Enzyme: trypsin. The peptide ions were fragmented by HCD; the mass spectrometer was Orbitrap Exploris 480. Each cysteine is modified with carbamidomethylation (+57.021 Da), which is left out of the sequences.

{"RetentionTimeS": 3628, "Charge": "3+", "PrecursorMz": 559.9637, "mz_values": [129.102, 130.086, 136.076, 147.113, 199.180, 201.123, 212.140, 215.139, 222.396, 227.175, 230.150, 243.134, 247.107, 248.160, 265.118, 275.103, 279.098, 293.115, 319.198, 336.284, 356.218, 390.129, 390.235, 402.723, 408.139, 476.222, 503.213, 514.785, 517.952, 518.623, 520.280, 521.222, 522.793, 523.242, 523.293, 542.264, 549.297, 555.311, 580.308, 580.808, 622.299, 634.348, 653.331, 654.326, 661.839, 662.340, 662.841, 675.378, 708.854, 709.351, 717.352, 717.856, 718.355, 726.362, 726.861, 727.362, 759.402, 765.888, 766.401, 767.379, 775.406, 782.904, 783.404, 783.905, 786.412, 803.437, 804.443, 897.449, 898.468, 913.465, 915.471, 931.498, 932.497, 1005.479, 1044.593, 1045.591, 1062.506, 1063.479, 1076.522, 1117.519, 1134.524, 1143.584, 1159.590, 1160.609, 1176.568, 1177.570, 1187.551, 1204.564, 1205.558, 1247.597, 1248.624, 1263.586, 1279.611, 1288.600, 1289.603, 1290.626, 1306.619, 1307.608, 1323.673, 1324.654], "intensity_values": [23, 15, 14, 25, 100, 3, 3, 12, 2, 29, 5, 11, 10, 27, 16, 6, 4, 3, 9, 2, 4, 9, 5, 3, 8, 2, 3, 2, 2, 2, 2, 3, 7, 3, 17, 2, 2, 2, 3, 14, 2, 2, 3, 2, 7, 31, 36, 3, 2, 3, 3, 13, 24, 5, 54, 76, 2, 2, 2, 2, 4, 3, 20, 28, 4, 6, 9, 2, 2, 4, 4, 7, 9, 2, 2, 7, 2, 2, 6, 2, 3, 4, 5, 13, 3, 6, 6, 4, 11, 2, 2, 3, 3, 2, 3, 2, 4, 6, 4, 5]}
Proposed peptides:
1. LLEYDLQQREAATK - confident
PTMs: none; Formula: C73H120N20O25; Calculated mass: 1676.8733 Da; Precursor error: -2.4 ppm; Matched intensity: 36%; Bonds covered: 12 of 13; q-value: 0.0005; Precursor neutral mass: 1676.869 Da; Specificity: one end was not made by the enzyme; Residues the ladder does not order: Y4-D5
Identified fragments: 147.11 -> y1, 248.16 -> y2, 319.20 -> y3, 390.24 -> y4, 675.38 -> y6, 803.44 -> y7, 931.50 -> y8, 522.79 -> y9 2+, 661.84 -> y11 2+, 726.36 -> y12 2+, 782.90 -> y13 2+, 227.18 -> b2, 356.22 -> b3, 580.31 -> b9 2+, 129.10 -> y1-H2O, 130.09 -> y1-NH3, 230.15 -> y2-H2O, 786.41 -> y7-NH3, 653.33 -> y11-NH3 2+, 717.35 -> y12-H2O 2+, 199.18 -> a2, 390.13 -> internal EYD-H2O, 408.14 -> internal EYD, 521.22 -> internal LEYD, 542.26 -> internal QQRE, 136.08 -> Imm-Y